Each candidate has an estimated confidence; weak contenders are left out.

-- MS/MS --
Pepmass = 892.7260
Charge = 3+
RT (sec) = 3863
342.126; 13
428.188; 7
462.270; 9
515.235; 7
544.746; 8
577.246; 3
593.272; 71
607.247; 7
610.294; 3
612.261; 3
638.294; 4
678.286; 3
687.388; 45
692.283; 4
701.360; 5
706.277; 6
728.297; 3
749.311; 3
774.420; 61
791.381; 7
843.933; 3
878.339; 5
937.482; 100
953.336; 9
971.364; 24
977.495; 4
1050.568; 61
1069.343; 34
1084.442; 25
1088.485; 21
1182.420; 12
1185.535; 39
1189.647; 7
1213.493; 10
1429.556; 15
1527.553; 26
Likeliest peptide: LENEGS[+79.9663]DEDIETDVLYSPQMALK - 0.90
Molecular formula: C110H175N26O47PS | Matched intensity: 64% | Bond coverage: 8 of 22 | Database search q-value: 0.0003 | Precursor neutral mass: 2675.156 Da | Stretches of unproven order: L1-D9, E11-D13, P18-Q19, M20-K23
Peak assignments:
  937.482 y8
  774.420 y7
  1050.568 y9
  687.388 y6
  1069.343 b9
  1527.553 b13
  1084.442 b10-H3PO4
  971.364 b9-H3PO4
  1429.556 b13-H3PO4
  1182.420 b10
  1213.493 b11-H3PO4
  462.270 y4
  612.261 b6-H3PO4

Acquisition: Organism of origin: Homo sapiens. The sample: strain: MV4-11; material: acute myeloid leukaemia cell line cells; health: acute myeloid leukaemia; extract: phosphopeptide enrichment (TiO2). Peptides were produced with trypsin as the protease. MS instrument: Q Exactive.